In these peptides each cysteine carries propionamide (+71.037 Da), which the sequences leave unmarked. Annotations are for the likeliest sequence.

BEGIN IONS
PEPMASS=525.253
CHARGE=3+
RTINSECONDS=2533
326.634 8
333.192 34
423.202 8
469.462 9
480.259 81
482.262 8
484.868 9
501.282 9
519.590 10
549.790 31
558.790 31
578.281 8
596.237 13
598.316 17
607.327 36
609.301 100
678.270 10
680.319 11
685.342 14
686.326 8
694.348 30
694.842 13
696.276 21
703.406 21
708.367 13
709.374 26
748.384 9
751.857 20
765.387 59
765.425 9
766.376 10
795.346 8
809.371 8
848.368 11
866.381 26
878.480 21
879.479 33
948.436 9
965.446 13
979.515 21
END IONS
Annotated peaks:
- 609.301: y5
- 480.259: y4
- 765.387: y7
- 607.327: y11²⁺
- 333.192: y3
- 558.790: y10²⁺
- 549.790: y10-H2O²⁺
- 694.348: y12²⁺
- 866.381: b8
- 979.515: y9
- 696.276: b6
- 878.480: y8
- 751.857: y13²⁺
- 598.316: y11-H2O²⁺
- 685.342: y12-H2O²⁺
- 965.446: b9
- 708.367: y6
- 848.368: b8-H2O
- 678.270: b6-H2O
- 809.371: b7
Leading candidate: ADCPHTIGVEFGTR
Match confidence: 0.99
Other possibilities: nothing close
Mods: only the fixed ones; Explained intensity: 71%; Backbone bonds with an ion: 11 of 13; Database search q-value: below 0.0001; Protein's organism: Homo sapiens; Termini: one end was not made by the enzyme; Order taken from the database: G12-R14

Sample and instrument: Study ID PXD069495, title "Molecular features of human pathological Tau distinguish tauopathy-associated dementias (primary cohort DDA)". Species sampled: Homo sapiens. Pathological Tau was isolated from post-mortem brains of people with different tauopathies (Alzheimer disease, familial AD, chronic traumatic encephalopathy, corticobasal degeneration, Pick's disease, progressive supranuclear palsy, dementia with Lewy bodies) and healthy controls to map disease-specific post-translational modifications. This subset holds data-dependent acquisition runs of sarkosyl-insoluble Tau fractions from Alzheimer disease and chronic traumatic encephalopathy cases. The sample: material: cerebral cortex; clinical group: Alzheimer disease; extract: sarkosyl-insoluble fraction. Digestion: trypsin. Data acquired on timsTOF Pro.